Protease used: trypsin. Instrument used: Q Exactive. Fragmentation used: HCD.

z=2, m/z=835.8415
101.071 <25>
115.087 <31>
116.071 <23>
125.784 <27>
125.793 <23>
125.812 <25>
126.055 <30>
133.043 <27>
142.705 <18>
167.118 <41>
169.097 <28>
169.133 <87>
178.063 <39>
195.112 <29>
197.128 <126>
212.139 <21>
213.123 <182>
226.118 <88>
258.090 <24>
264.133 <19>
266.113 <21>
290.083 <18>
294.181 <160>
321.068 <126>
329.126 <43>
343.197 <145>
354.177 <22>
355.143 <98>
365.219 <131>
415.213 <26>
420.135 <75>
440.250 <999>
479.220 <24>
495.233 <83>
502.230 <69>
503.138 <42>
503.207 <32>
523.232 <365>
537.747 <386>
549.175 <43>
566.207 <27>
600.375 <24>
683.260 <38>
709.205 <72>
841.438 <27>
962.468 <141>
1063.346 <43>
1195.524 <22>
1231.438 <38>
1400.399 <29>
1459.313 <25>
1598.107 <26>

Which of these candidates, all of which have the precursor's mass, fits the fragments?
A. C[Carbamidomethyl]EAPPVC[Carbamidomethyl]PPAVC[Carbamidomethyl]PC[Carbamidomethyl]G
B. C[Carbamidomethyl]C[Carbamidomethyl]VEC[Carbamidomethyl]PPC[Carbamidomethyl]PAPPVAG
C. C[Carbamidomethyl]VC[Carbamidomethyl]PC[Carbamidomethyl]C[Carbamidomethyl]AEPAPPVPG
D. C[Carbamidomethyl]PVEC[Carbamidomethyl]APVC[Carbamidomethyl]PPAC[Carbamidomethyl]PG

B, peptide C[Carbamidomethyl]C[Carbamidomethyl]VEC[Carbamidomethyl]PPC[Carbamidomethyl]PAPPVAG. Series b and y, matched ions: 1 for A, 9 for B, 1 for C and 1 for D.

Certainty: 99%
Annotation: y4+ = 343.197; y5+ = 440.250; y10+ = 962.468; b2+ = 321.068; b3+ = 420.135; b4+ = 549.175; b5+ = 709.205; b8+ = 1063.346; b10+ = 1231.438; a1+ = 133.043; internal PPV = 294.181; internal C[Carbamidomethyl]PA = 329.126; internal C[Carbamidomethyl]PP = 355.143; internal APPV = 365.219; internal PPC[Carbamidomethyl]PA = 523.232